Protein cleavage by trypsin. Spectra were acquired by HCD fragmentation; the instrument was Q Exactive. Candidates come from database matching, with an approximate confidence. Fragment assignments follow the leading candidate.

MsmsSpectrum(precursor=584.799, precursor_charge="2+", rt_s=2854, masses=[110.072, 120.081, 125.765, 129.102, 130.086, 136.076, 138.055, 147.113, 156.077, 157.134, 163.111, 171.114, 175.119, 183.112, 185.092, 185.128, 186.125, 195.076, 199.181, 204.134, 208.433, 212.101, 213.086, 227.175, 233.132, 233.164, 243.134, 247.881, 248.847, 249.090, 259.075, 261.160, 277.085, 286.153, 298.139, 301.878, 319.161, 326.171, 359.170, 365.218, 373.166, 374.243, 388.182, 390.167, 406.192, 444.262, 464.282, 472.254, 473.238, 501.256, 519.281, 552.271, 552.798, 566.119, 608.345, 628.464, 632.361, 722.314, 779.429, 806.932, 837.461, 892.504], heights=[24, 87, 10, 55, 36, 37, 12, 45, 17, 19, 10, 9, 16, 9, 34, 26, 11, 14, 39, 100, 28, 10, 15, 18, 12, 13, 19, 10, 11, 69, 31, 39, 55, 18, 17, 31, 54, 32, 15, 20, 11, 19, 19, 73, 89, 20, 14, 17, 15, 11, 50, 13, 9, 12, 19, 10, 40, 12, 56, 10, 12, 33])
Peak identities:
ion	m/z
y1	147.113
y2	204.134
y3	319.161
y4	406.192
y5	519.281
y6	632.361
y7	779.429
y8	892.504
b2	277.085
b3	390.167
y1-H2O	129.102
y1-NH3	130.086
y2-H2O	186.125
y4-H2O	388.182
b2-CH4SO	213.086
b2-H2O	259.075
b3-CH4SO	326.171
b4-CH4SO	473.238
a2	249.090
precursor-CH4SO^2	552.798
int LL-CO	199.181
int LL	227.175
int LF-CO	233.164
int EL	243.134
int LF	261.160
int LFL	374.243
imm. F	120.081
Plausible peptides: {"M(ox)ELFLLSN(deam)GK": 0.99}
Modified residues: oxidation on M1 and deamidation on N8; Share of listed intensity explained: 66%; Backbone bonds with an ion: 8 of 9; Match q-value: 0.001; Order not shown by the fragments: M1-E2